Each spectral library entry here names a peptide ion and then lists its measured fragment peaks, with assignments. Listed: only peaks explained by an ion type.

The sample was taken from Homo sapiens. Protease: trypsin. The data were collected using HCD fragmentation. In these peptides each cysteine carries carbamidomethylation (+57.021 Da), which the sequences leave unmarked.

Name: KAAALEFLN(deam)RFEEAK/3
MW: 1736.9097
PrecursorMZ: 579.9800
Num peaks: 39
120.082 66 imm F
129.104 999 y1-H2O+
130.088 191 y1-NH3+
143.083 90 int(AA)
147.114 275 y1+
157.135 46 int(AL-CO)
182.130 44 b2-H2O+
183.115 109 b2-NH3+
185.130 44 int(AL)
200.141 133 b2+
201.125 139 y2-NH3+
214.121 151 int(AAA)
218.152 482 y2+
243.137 48 int(LE)
254.152 63 b3-NH3+
256.168 44 int(AAL)
325.189 53 b4-NH3+
329.185 79 y3-H2O+
342.217 48 b4+
347.196 65 y3+
385.212 47 int(AALE)
455.301 45 b5+
574.308 264 prec-NH3+++
577.802 76 y9++
642.323 91 y10++
696.376 73 b12++
698.866 137 y11++
734.385 141 y12++
752.387 47 b13-NH3++
760.898 153 b13++
769.903 459 y13++
779.413 97 y6+
796.915 55 y14-NH3++
805.422 582 y14++
894.438 72 y7+
1007.526 92 y8+
1154.595 137 y9+
1265.632 47 y10-H2O+
1283.638 112 y10+
Probability correct: 0.99

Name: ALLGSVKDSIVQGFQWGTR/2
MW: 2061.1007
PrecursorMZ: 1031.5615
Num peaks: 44
157.134 221 a2+
175.119 195 y1+
185.129 369 b2+
298.213 164 b3+
333.188 259 y3+
355.234 118 b4+
414.272 91 a5+
424.256 247 b5-H2O+
428.251 92 int(SIVQ)
442.267 199 b5+
513.340 108 a6+
519.268 275 y4+
523.325 333 b6-H2O+
541.335 131 b6+
647.328 242 y5+
761.396 379 y13++
766.449 70 b8-H2O+
784.459 394 b8+
794.397 139 y6+
810.929 135 y14++
843.491 106 a9+
851.418 772 y7+
854.444 101 y15++
854.948 120 y15++ iso1
871.491 198 b9+
882.958 358 y16++
939.500 467 y17++
962.451 95 y8-NH3+
966.567 148 b10-H2O+
979.478 699 y8+
984.576 221 b10+
996.041 93 y18++
1022.558 401 prec-H2O++
1023.055 553 prec-NH3++
1078.545 874 y9+
1083.644 176 b11+
1191.630 264 y10+
1211.704 155 b12+
1278.662 641 y11+
1393.688 999 y12+
1521.783 770 y13+
1620.854 154 y14+
1707.888 74 y15+
1764.904 204 y16+
Probability correct: 0.99

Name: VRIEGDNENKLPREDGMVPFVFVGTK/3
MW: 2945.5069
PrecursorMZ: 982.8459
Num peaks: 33
230.150 44 y2-H2O+
239.150 64 b2-NH3+
245.129 66 int(PF)
248.160 147 y2+
305.182 501 y3+
344.197 58 int(VPF)
404.251 289 y4+
498.304 133 b4+
551.320 280 y5+
634.834 44 b11++
650.388 71 y6+
670.352 381 b6+
766.384 173 b7-H2O+
839.938 60 y15++
883.447 554 b15++
894.513 243 y8+
913.439 105 b8+
976.844 498 prec-H2O+++
977.175 999 prec-NH3+++
1017.547 76 y18++
1027.011 541 b18++
1139.091 271 y20++
1149.074 207 b20++
1155.576 43 b10+
1181.641 237 y11+
1198.607 369 b21++
1225.113 110 y22++
1272.141 331 b22++
1321.675 344 b23++
1346.173 53 y24++
1350.186 200 b24++
1391.707 67 b25-H2O++
1400.712 56 b25++
Probability correct: 0.99

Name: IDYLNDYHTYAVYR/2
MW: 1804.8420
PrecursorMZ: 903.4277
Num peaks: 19
110.071 105 imm H
136.076 999 imm Y
175.119 105 y1+
201.124 48 a2+
229.119 336 b2+
249.159 223 int(YL-CO)
251.102 77 int(DY-CO)
277.155 73 int(YL)
279.100 67 int(DY)
338.183 71 y2+
392.181 276 b3+
508.289 172 y4+
671.350 65 y5+
772.399 369 y6+
909.458 278 y7+
1072.532 313 y8+
1187.539 197 y9+
1301.586 286 y10+
1414.662 91 y11+
Probability correct: 0.99

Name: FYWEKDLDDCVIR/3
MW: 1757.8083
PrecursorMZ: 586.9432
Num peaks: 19
102.055 90 imm E
120.081 999 imm F
136.076 906 imm Y
159.092 297 imm W
175.120 269 y1+
201.123 254 int(DL-CO)
229.118 40 int(DL)
283.144 344 a2+
288.203 102 y2+
311.139 71 b2+
387.272 74 y3+
547.305 208 y4+
567.286 95 y9++
662.328 161 y5+
777.355 135 y6+
890.443 165 y7+
1005.469 258 y8+
1133.559 109 y9+
1262.601 66 y10+
Probability correct: 0.99

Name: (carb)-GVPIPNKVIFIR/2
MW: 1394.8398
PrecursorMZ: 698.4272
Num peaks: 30
172.108 54 a2+
175.119 178 y1+
183.149 678 int(PI-CO)
184.108 24 int(PN-CO)
197.128 25 int(VP)
200.103 217 b2+
211.144 204 int(PI)
212.103 134 int(PN)
243.146 25 int(NK)
269.159 24 a3+
288.203 23 y2+
297.156 278 b3+
340.198 101 int(PNK)
422.239 38 int(PIPN)
435.272 65 y3+
439.267 92 int(PNKV)
445.284 57 y7++
485.299 80 y8-NH3++
493.811 491 y8++
548.355 149 y4+
550.352 44 y9++
552.351 32 int(PNKVI)
598.879 49 y10++
647.424 181 y5+
775.519 141 y6+
889.561 108 y7+
969.586 67 y8-NH3+
986.614 999 y8+
1099.702 67 y9+
1196.751 263 y10+
Probability correct: 0.99